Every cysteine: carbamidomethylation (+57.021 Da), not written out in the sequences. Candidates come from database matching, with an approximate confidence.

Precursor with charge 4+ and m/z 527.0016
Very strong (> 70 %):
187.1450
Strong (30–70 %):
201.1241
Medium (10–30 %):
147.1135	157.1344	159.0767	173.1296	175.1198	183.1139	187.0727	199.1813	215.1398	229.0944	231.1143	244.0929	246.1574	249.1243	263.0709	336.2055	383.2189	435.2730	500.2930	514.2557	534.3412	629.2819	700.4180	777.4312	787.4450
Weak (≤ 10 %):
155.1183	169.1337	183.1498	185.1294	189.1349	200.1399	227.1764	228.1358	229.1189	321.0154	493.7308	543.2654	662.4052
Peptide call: TLM[Oxidation]DTINNTVNDKDMHGR[Methyl], tentative
Measured neutral mass: 2103.977 Da
Labelled peaks: 187.1450 -> a(2) | 189.1349 -> y(1) | 215.1398 -> b(2) | 246.1574 -> y(2) | 383.2189 -> y(3) | 493.7308 -> y(8)++ | 514.2557 -> y(4) | 543.2654 -> y(9)++ | 629.2819 -> y(5)

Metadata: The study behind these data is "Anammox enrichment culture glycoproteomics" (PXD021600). Species in the dataset: Candidatus Kuenenia stuttgartensis and Candidatus Brocadia sapporoensis. Sample details: material: enrichment culture biomass. The enzyme used for digestion was trypsin. Tandem mass spectra were obtained on Q Exactive by means of HCD fragmentation.